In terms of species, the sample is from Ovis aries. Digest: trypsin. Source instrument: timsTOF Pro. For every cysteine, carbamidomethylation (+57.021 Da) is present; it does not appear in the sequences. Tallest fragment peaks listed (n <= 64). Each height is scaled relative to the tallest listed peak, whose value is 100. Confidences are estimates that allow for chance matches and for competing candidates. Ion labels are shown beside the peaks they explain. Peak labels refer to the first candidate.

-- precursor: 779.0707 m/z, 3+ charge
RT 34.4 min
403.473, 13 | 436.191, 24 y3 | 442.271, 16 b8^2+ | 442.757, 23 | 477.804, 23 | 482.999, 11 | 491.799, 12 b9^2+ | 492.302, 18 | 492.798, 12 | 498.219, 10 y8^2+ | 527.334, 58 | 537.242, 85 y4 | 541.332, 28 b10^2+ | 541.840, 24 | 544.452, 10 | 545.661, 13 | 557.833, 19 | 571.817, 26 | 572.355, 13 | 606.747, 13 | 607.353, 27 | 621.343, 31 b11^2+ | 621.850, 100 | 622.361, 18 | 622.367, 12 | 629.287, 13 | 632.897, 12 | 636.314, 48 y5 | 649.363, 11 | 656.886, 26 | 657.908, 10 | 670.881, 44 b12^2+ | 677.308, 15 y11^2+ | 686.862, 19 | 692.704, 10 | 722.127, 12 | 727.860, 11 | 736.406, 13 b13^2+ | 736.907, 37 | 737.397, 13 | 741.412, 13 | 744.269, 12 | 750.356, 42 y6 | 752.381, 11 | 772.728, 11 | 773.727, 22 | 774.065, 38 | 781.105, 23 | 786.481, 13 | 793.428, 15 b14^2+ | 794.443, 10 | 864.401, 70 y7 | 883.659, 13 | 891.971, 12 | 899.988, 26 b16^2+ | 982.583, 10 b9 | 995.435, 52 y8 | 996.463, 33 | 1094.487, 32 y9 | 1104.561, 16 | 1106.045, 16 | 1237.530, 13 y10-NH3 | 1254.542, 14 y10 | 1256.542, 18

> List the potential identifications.
KLEDGKLVVVCVMNNVTCTR (very strong, 99%)

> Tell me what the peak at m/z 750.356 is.
That's y6 at m/z 750.356, in other words the last 6 residues (NVTCTR), charge 1+.